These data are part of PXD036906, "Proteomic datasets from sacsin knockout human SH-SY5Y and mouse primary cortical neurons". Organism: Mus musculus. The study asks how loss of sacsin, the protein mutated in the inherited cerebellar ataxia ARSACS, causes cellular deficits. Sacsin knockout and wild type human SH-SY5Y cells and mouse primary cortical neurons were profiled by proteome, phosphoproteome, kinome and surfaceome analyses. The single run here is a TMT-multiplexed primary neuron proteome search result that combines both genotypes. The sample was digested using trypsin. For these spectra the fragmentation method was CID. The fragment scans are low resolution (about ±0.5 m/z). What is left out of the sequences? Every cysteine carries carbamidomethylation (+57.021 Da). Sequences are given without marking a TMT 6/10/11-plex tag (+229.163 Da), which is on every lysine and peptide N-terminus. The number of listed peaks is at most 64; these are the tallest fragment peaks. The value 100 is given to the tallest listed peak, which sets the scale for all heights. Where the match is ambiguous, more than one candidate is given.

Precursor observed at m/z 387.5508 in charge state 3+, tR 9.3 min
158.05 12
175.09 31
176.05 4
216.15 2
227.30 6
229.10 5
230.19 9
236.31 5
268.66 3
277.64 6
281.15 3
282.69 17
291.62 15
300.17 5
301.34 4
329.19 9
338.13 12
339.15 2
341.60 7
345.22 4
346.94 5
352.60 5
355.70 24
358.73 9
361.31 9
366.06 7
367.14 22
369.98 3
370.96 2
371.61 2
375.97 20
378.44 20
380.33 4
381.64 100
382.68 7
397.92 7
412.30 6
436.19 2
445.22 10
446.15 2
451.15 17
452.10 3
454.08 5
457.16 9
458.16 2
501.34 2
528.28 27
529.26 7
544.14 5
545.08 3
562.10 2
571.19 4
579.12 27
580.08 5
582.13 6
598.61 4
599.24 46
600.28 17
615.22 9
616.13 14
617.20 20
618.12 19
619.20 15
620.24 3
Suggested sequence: HSQQLYR
Confidence: 0.99
Other possibilities: nothing close
Chemical formula: C48[13C]4H82N15[15N]O14
Monoisotopic mass: 1159.6301 Da
Backbone bonds with an ion: 5 of 6
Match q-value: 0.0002
Species: Mus musculus
Measured neutral mass: 1159.631 Da
Order not fixed by the main ion series: S2-Q3
Labelled peaks:
175.09 y1+ +R
338.13 y2+ +Y
451.15 y3+ +L
579.12 y4+ +Q
367.14 b1+ +H
291.62 b3++ +SQ
355.70 b4++ +Q
158.05 y1-NH3+
436.19 b2-H2O+
381.64 p-H2O+++
452.10 y3+ isotope
580.08 y4+ isotope